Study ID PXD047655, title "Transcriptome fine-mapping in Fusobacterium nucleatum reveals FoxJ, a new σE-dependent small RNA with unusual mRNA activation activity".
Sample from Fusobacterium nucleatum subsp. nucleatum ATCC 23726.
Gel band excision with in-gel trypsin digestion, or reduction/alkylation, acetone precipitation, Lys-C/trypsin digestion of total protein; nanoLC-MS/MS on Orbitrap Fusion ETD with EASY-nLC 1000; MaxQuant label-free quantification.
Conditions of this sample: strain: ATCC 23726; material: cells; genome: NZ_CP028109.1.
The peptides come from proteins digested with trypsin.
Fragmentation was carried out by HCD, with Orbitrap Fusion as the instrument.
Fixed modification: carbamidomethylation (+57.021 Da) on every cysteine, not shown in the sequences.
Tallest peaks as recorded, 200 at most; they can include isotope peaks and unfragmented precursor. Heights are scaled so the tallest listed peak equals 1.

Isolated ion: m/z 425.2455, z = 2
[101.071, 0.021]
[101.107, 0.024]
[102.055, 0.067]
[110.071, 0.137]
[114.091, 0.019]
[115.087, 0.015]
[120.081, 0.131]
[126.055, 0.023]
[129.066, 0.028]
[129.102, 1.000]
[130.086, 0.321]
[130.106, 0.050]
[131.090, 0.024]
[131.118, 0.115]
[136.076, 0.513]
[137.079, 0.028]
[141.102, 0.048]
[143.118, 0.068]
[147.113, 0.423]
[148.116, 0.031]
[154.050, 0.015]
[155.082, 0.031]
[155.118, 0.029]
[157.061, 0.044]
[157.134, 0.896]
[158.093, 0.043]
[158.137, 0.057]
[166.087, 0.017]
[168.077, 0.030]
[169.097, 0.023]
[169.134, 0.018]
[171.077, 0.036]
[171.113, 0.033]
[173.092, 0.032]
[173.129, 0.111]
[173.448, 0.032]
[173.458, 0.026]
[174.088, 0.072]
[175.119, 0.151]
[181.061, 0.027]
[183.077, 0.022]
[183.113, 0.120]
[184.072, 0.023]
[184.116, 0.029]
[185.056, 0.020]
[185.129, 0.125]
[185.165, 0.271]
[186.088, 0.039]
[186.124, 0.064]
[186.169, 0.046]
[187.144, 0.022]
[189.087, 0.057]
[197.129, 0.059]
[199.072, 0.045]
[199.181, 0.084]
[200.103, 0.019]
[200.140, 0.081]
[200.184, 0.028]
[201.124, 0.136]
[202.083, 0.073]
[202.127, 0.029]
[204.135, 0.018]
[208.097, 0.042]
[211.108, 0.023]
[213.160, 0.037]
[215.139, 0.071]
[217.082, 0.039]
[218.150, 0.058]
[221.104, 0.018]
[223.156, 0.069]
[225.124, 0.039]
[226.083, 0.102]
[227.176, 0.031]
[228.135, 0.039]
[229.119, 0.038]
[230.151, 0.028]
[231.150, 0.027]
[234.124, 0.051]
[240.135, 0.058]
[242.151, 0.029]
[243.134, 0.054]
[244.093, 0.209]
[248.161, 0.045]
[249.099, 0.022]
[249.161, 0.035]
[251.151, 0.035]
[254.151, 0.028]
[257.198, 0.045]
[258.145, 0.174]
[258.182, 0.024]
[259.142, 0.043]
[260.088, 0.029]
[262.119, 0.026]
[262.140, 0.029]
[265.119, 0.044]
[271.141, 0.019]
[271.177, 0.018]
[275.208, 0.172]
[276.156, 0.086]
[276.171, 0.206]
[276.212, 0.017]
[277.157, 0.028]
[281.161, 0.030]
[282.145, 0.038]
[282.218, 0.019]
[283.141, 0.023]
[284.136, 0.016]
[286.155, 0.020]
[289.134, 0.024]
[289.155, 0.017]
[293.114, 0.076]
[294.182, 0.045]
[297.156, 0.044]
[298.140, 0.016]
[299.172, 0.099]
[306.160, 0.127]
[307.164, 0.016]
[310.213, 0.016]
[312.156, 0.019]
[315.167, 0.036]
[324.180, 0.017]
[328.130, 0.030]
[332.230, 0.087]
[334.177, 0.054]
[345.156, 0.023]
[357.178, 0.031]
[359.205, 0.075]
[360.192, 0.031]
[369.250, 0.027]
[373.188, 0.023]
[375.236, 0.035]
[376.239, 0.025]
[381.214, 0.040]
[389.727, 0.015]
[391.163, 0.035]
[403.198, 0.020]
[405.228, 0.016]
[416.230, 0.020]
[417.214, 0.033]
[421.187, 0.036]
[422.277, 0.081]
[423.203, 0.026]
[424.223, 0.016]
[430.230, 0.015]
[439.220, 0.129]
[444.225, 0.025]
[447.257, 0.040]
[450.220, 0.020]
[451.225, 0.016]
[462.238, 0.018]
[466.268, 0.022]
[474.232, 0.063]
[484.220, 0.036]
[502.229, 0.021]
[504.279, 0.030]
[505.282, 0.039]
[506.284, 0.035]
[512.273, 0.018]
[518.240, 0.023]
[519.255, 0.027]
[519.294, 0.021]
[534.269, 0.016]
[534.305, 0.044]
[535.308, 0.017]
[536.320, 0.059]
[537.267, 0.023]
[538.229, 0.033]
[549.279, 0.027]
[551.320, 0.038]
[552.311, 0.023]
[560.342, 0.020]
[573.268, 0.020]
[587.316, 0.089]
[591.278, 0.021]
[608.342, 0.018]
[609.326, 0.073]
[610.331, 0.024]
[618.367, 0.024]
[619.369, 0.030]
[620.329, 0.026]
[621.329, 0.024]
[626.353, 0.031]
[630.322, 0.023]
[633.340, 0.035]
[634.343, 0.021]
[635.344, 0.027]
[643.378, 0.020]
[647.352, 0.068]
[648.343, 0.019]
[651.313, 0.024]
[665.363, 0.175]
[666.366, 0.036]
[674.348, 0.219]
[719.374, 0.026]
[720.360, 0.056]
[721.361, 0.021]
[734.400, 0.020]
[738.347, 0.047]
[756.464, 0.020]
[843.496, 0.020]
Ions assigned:
101.11 K immonium
102.06 E immonium
120.08 F immonium
129.10 y1-H2O
130.09 y1-NH3
130.11 y1-H2O 13C
131.09 y1-NH3 13C
147.11 y1
148.12 y1 13C
157.13 a2
158.14 a2 13C
185.13 b2
271.18 a3
276.17 y2-H2O
281.16 b3-H2O
282.15 b3-NH3
294.18 y2
299.17 b3
324.18 y5-H2O++
360.19 y6-NH3++
422.28 y3
519.26 internal-NEKF
551.32 y4
647.35 y5-H2O
665.36 y5
666.37 y5 13C
719.37 y6-NH3
Peptide: IANEKFK
Confidence in the match: 0.95
Other possibilities: none in contention
Mods: none | Theoretical neutral mass: 848.4756 Da | Precursor mass error: +1.0 ppm | Share of listed intensity explained: 34% | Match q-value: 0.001 | Source protein: TolC family protein (PSR69_03535, A0AAX3MD76) | Residues: 413-419 | Taxon: Fusobacterium nucleatum